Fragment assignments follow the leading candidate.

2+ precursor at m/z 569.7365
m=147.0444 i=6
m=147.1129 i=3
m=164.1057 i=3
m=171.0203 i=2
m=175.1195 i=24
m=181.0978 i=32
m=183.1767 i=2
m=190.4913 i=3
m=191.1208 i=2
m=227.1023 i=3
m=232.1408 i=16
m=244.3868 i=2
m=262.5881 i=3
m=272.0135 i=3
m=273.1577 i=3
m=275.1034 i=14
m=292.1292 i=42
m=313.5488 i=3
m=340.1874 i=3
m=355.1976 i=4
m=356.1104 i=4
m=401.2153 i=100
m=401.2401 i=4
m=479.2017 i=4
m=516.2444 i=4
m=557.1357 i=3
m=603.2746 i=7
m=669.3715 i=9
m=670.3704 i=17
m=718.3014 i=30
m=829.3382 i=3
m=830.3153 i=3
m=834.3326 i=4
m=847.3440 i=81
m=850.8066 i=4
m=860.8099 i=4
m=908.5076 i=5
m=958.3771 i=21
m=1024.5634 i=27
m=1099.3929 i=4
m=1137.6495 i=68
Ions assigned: {"y1": 175.12, "internal PE": 227.10, "b2-NH3": 275.10, "b2": 292.13, "y3": 401.22, "y8-H2O^2+": 479.20, "y4": 516.24, "y5": 603.27, "y6": 718.30, "y7-H2O": 829.34, "y7-NH3": 830.32, "y7": 847.34, "y8-NH3": 958.38}
Putative IDs:
1. YQEDSDPER (prob. 99%)
Modified residues: none
Calculated monoisotopic mass: 1137.4574 Da
Precursor error: +0.9 ppm
Backbone bonds with an ion: 6 of 8
Protein match: RNA demethylase ALKBH5 (Alkbh5, Q3TSG4)
Location: 61-69
Taxon: Mus musculus
Neutral mass: 1137.458 Da
Order not fixed by the main ion series: Y1-Q2, P7-E8

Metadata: Source species: Mus musculus. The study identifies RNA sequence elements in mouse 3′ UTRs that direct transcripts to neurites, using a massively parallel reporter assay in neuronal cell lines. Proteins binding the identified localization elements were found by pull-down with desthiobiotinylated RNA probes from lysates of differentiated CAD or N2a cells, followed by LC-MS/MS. Conditions of this sample: material: RNA pull-down eluate from differentiated neuronal cell lysate; extract: desthiobiotinylated RNA affinity purification. Digestion protease: trypsin. MS/MS acquired on Q Exactive HF. The peak lists were processed by MaxQuant, which moves fragments of known charge to their 1+ m/z.